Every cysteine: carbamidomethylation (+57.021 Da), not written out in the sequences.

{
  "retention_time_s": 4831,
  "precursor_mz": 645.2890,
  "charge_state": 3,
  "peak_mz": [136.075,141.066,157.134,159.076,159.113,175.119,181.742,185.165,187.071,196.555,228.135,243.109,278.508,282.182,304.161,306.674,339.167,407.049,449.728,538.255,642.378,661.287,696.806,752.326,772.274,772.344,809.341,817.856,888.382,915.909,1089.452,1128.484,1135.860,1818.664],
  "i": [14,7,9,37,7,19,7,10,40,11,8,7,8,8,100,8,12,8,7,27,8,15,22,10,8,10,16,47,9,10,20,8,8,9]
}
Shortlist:
- DALNQAMDEELERDER 90%
Theoretical neutral mass: 1932.8483 Da; Precursor error: -1.6 ppm; Matched intensity: 63%; Bonds covered: 7 of 15; Source protein: Pyruvate dehydrogenase E1 component subunit beta (PDHB, A0A671XX00); Taxon: Sparus aurata; Order not fixed by the main ion series: D1-A2, N4-Q5, M7-D8, E9-D14
What each peak is: y1 = 175.119; y2 = 304.161; y8++ = 538.255; y10++ = 661.287; y11++ = 696.806; y13++ = 817.856; b2 = 187.071; y12-NH3++ = 752.326; y13-NH3++ = 809.341; a2 = 159.076; internal-LN = 228.135; internal-NQ = 243.109

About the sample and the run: The sample was taken from Sparus aurata. Conditions of this sample: material: liver; trial: overcrowding; time: 54 days. Enzyme used for proteolysis: trypsin. These spectra were measured on Q Exactive.